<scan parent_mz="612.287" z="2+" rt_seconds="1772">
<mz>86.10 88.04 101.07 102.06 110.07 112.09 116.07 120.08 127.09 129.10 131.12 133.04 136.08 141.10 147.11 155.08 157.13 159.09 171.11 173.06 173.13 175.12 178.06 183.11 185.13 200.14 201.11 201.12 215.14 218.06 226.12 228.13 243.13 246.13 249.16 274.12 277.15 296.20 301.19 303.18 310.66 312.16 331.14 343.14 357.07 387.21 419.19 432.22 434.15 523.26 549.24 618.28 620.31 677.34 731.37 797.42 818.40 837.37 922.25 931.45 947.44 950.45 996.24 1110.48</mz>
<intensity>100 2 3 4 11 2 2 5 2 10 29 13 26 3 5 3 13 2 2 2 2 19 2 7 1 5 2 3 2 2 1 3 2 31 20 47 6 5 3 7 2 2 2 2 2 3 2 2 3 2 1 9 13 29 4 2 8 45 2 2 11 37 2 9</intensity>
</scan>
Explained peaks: 86.10 immonium L/I | 101.07 immonium Q | 112.09 immonium R-17 | 127.09 internal-GP-28 | 133.04 immonium C(cam) | 136.08 immonium Y | 155.08 internal-GP | 175.12 y1 | 218.06 internal-C(+57.02)G | 246.13 a2 | 274.12 b2 | 303.18 y2 | 310.66 y5^2 | 331.14 internal-IC(+57.02)G | 387.21 b3 | 419.19 y7^2 | 434.15 internal-C(+57.02)IC(+57.02) | 523.26 y4 | 620.31 y5 | 677.34 y6 | 837.37 y7 | 950.45 y8 | 1110.48 y9
Putative IDs: {"IC(+57.02)IC(+57.02)GPGYQR": "99%"}
Formula: C51H82N16O15S2
Monoisotopic mass: 1222.5587 Da
Explained intensity: 67%
Bond coverage: 8 of 9
Observed mass: 1222.559 Da
Stretches of unproven order: G7-Y8

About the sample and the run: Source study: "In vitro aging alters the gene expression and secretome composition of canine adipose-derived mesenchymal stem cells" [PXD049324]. The sample was prepared from Canis lupus familiaris. The sample: strain: adipose-derived mesenchymal stem cells; material: secretome (conditioned culture medium); health: healthy donor; medium: serum-free DMEM low glucose, 48 h; extract: TCA/deoxycholate protein precipitation, trypsin digest. Protein digestion was performed with trypsin. Note that the instrument was Q Exactive Plus.